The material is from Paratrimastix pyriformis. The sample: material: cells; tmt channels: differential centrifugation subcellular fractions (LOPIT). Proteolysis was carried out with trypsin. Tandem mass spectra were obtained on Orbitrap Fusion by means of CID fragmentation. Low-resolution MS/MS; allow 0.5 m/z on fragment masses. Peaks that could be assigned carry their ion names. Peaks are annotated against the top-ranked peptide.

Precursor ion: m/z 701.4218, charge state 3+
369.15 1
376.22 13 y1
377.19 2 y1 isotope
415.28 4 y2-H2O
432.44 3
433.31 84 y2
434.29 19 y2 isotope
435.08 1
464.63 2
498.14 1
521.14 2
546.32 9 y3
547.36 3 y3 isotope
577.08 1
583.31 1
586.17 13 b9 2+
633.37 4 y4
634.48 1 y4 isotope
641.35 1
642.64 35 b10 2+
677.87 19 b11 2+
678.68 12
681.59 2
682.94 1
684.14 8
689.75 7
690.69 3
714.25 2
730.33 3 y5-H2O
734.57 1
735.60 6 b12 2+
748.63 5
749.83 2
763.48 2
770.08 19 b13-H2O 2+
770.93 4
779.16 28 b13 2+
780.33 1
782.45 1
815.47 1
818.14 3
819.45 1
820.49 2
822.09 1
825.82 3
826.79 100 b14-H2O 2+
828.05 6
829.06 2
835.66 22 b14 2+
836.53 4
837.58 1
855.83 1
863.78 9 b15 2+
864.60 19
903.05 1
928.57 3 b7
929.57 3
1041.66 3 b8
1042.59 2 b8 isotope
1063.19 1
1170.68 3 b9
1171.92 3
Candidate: [TMT6plex]-VGTLNTLLEIADSLGK[TMT6plex] [firm, 99%]
Modifications: a TMT 6/10/11-plex tag on the N-terminus and a TMT 6/10/11-plex tag on K16
Formula: C88[13C]8H166N20[15N]2O29
Cleavages seen: 9 of 15
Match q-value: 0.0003
From protein: V-type proton ATPase subunit C (PAPYR_2569, A0ABQ8USQ3)
Species: Paratrimastix pyriformis
Residues the ladder does not order: V1-L7